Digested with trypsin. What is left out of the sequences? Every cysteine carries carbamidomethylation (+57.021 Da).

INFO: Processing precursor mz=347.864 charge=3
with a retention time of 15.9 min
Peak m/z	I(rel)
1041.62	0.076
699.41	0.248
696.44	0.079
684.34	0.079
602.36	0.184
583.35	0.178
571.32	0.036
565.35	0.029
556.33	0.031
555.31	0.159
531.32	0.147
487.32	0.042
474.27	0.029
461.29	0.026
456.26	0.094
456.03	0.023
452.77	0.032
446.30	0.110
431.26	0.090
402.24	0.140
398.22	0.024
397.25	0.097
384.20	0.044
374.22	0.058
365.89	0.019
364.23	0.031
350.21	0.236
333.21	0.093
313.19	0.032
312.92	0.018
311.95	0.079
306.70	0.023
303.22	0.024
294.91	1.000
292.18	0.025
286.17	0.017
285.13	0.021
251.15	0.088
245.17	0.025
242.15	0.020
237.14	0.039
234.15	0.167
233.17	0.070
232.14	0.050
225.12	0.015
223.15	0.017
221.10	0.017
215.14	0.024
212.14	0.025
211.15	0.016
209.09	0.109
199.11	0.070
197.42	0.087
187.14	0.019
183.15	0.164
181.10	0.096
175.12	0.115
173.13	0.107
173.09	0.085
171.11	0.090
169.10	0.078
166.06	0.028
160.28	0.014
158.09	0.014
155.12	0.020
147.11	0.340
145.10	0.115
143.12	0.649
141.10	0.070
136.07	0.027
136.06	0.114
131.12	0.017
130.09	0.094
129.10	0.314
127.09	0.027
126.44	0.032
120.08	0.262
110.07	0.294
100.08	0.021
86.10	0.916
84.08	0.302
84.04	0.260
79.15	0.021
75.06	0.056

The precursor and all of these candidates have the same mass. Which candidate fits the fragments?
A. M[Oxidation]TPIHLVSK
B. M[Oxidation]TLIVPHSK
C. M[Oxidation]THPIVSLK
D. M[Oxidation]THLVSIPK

A, which is M[Oxidation]TPIHLVSK. Matched b and y ions: 8 for A, 3 for B, 3 for C and 2 for D.

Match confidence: confident, 99%
Explained peaks:
imm. K-NH3	84.08
imm. L/I	86.10
imm. H	110.07
y1-H2O	129.10
y1-NH3	130.09
y1	147.11
y4-NH3 2+	215.14
a2	221.10
y2	234.15
y5 2+	292.18
y3	333.21
IHL internal	364.23
y7 2+	397.25
y4	446.30
PIHL internal	461.29
y5-H2O	565.35
y5	583.35
y6	696.44
Looks chimeric with: GIATPALDRK [z=3] - b2 171.11, b3 242.15, y2 303.22, y4 531.32, y5 602.36, y6 699.41